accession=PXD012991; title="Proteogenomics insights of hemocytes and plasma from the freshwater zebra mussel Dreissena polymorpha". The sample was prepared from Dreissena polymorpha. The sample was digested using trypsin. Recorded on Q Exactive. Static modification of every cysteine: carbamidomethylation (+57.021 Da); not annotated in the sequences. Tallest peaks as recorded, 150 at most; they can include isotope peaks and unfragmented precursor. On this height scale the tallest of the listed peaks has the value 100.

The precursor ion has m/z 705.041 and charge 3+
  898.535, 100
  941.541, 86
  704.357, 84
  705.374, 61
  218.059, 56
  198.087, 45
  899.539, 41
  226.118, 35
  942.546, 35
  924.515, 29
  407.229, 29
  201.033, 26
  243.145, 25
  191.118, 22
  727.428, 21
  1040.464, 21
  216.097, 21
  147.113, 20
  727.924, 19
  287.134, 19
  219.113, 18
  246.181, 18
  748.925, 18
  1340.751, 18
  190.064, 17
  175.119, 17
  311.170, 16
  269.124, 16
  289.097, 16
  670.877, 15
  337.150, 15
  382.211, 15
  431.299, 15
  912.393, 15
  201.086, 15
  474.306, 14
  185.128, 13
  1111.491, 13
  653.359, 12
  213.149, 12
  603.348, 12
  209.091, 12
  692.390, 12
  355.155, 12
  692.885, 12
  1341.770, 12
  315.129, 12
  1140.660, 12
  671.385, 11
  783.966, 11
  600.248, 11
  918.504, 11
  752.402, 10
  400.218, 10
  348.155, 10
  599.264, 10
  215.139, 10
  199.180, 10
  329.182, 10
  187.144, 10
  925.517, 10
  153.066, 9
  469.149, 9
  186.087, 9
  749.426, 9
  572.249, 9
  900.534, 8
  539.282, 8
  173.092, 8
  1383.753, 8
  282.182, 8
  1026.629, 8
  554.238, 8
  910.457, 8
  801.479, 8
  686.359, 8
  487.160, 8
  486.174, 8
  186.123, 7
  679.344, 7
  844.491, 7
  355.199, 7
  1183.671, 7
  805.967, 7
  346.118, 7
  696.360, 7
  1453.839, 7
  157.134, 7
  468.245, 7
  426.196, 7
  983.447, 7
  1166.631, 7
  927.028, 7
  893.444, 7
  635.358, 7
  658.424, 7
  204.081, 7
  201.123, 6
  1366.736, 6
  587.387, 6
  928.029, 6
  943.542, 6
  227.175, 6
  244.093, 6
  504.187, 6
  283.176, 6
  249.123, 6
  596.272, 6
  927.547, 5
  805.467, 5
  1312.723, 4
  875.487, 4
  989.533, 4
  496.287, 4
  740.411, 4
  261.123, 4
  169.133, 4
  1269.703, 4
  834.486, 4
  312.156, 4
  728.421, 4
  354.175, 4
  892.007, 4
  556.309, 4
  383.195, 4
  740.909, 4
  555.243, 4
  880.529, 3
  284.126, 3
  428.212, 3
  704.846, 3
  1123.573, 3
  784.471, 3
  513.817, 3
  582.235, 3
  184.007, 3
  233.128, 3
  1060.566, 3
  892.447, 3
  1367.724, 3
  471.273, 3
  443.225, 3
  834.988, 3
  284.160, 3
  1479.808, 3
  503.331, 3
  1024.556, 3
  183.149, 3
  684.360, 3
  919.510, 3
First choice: GCANTIIAENKPGEAIGK[Carbamyl]VK
Posterior probability: 85%
Close rivals: none in contention
Mods: carbamylation on K18; Formula: C89H153N27O30S; Calculated monoisotopic mass: 2112.0997 Da; Cleavages seen: 14 of 19; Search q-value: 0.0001; Taxon: Dreissena polymorpha; Order taken from the database: G1-C2, N4-T5, N10-K11, G13-E14, G17-K18
Peak assignments: [(147.113, "y1"), (190.064, "a2"), (218.059, "b2"), (246.181, "y2"), (269.124, "int. ANT-H2O"), (283.176, "int. KPG"), (284.126, "int. PGE"), (287.134, "int. ANT"), (289.097, "b3"), (311.170, "int. NTI-H2O"), (315.129, "int. AEN"), (329.182, "int. NTI"), (346.118, "int. CAN"), (400.218, "int. ANTI"), (428.212, "int. IAEN"), (443.225, "int. AENK"), (468.245, "int. PGEAI"), (471.273, "y9++"), (474.306, "y4"), (486.174, "b5-H2O"), (487.160, "b5-NH3"), (504.187, "b5"), (587.387, "y5"), (599.264, "b6-H2O"), (600.248, "b6-NH3"), (658.424, "y6"), (692.390, "y13++"), (740.411, "y14-NH3++"), (740.909, "y14-NH3++ M+1"), (748.925, "y14++"), (749.426, "y14++ M+1"), (805.467, "y15++"), (805.967, "y15++ M+1"), (844.491, "y8"), (924.515, "y9-NH3"), (925.517, "y9-NH3 M+1"), (941.541, "y9"), (942.546, "y9 M+1"), (943.542, "y9 M+2"), (1183.671, "y11"), (1312.723, "y12"), (1366.736, "y13-NH3"), (1383.753, "y13"), (1479.808, "y14-NH3")]